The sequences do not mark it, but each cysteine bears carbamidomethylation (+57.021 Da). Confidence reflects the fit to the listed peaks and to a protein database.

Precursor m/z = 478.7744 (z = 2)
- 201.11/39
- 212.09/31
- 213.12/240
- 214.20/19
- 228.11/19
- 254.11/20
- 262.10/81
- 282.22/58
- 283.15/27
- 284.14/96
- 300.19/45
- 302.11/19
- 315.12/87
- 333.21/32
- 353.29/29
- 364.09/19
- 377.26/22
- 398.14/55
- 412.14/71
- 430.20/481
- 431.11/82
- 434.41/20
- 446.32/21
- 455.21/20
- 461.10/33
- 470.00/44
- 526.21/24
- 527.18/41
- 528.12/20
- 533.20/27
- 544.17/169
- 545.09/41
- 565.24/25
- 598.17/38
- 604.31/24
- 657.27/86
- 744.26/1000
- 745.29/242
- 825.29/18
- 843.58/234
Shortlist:
1) IVSINPADK, probability 0.99
Modifications: none | Intensity explained: 80%
Peak annotations: [(262.10, "y_2"), (333.21, "y_3"), (430.20, "y_4"), (544.17, "y_5"), (657.27, "y_6"), (744.26, "y_7"), (843.58, "y_8"), (213.12, "b_2"), (300.19, "b_3"), (315.12, "y_3-H2O"), (412.14, "y_4-H2O"), (526.21, "y_5-H2O"), (282.22, "b_3-H2O"), (431.11, "y_4 isotope"), (545.09, "y_5 isotope"), (745.29, "y_7 isotope")]

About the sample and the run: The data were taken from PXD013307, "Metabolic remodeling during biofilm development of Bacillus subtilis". Sample: Bacillus subtilis subsp. subtilis NCIB 3610 = ATCC 6051 = DSM 10. Experimental condition: strain: NCIB 3610; material: pellicle biofilm cells; time: 32 h. Proteins were digested with trypsin. Note that fragmentation was by HCD. Expect fragment mass errors of up to 0.5 m/z.